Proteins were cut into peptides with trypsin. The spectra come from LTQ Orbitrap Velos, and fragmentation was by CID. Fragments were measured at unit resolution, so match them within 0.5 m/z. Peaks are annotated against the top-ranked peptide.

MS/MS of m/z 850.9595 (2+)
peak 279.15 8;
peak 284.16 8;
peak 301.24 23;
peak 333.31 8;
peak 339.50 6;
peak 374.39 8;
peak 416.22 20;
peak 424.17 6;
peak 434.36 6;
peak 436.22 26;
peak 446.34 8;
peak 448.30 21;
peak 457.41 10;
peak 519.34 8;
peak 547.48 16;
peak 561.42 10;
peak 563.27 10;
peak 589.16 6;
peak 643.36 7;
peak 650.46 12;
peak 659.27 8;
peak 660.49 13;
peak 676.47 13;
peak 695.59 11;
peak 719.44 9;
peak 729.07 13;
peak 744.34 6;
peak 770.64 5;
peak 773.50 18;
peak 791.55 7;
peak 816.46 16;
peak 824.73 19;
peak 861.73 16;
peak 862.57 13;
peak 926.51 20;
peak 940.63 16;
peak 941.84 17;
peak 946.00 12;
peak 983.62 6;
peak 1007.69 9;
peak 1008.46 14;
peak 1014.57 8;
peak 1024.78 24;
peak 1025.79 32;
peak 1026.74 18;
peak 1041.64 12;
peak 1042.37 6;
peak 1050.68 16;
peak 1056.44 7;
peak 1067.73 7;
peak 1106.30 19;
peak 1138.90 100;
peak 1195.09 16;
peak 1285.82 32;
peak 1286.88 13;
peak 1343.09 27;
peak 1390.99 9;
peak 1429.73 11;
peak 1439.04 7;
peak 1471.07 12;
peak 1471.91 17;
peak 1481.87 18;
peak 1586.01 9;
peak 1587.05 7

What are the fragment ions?
* 416.22 = y4
* 563.27 = y5
* 676.47 = y6
* 940.63 = y8
* 1041.64 = y9
* 547.48 = b2
* 660.49 = b3
* 1025.79 = b6
* 1138.90 = b7
* 1285.82 = b8
* 1343.09 = b9
* 1471.07 = b10
* 1586.01 = b11
* 1007.69 = b6-H2O
* 519.34 = a2
* 1026.74 = b6 13C
* 1286.88 = b8 13C
* 1587.05 = b11 13C

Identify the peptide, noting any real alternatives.
(+304.21)-LELTTYLFGQDP
Confidence: 99%

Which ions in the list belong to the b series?
b2, b3, b6, b7, b8, b9, b10 and b11.